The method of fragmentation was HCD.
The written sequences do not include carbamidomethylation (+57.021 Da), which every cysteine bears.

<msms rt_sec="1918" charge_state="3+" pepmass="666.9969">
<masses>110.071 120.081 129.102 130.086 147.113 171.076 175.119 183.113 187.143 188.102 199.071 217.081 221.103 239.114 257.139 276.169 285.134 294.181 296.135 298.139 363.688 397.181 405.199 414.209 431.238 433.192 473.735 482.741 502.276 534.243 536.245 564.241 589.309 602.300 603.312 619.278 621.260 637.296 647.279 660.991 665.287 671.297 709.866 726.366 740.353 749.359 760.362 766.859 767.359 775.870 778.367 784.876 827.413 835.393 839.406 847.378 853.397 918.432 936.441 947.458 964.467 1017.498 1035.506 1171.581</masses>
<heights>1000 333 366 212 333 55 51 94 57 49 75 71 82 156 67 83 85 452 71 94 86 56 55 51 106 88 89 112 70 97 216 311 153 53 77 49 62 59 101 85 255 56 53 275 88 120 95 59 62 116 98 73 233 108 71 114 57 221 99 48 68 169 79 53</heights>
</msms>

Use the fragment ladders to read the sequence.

Neutral mass 1997.969 Da (precursor m/z 666.9969, 3+).

With water plus a proton (19.018) as the starting point, the y ladder from the C-terminus reads:
y1 147.113: +128.095 = K
y2 294.181: +147.068 = F
y3 431.238: +137.057 = H
y4 502.276: +71.038 = A
y5 589.309: +87.033 = S
y6 726.366: +137.057 = H
y7 827.413: +101.047 = T
y8 964.467: +137.054 = H
From the final y ion to the whole peptide (MH+): 1034.51 = an unassigned stretch

b-ion series, N-terminus onward, starting at 1.007 (a proton):
b? 298.139: +297.132 = an unassigned stretch
b? 564.241: +266.102 = tentatively E + H, order unknown
b? 665.287: +101.046 = T
b? 778.367: +113.080 = L/I
b? 835.393: +57.026 = G
b? 936.441: +101.048 = T
b? 1035.506: +99.065 = V

What the steps support is <297.132><266.102>TLGTVHTHSAHFK; they leave the rest open. Each L may be isoleucine.

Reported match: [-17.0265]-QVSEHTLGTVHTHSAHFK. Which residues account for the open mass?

[-17.0265]-QVS accounts for the 297.132 gap (calc. 297.132).
EH accounts for the 266.102 gap (calc. 266.102).
Whole peptide: calculated 1997.971 Da, measured 1997.969.

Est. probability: 99%
Marked peaks: 110.071 [Imm-H], 120.081 [Imm-F], 129.102 [y1-H2O], 130.086 [y1-NH3], 147.113 [y1], 183.113 [a2], 199.071 [internal-SE-H2O], 217.081 [internal-SE], 221.103 [internal-HT-H2O], 239.114 [internal-HT], 257.139 [internal-HF-CO], 276.169 [y2-H2O], 285.134 [internal-HF], 294.181 [y2], 296.135 [internal-HSA], 298.139 [b3], 363.688 [y6++], 397.181 [internal-THSA], 414.209 [y7++], 431.238 [y3], 433.192 [internal-HSAH], 473.735 [y8-H2O++], 482.741 [y8++], 502.276 [y4], 536.245 [a5], 564.241 [b5], 589.309 [y5], 602.300 [y11-H2O++], 637.296 [a6], 647.279 [b6-H2O], 660.991 [parent-H2O+++], 665.287 [b6], 709.866 [y13-NH3++], 726.366 [y6], 740.353 [b14-H2O++], 749.359 [b14++], 760.362 [b7-H2O], 775.870 [b15-H2O++], 778.367 [b7], 784.876 [b15++], 827.413 [y7], 835.393 [b8], 853.397 [b16++], 918.432 [b9-H2O], 936.441 [b9], 964.467 [y8], 1017.498 [b10-H2O], 1035.506 [b10]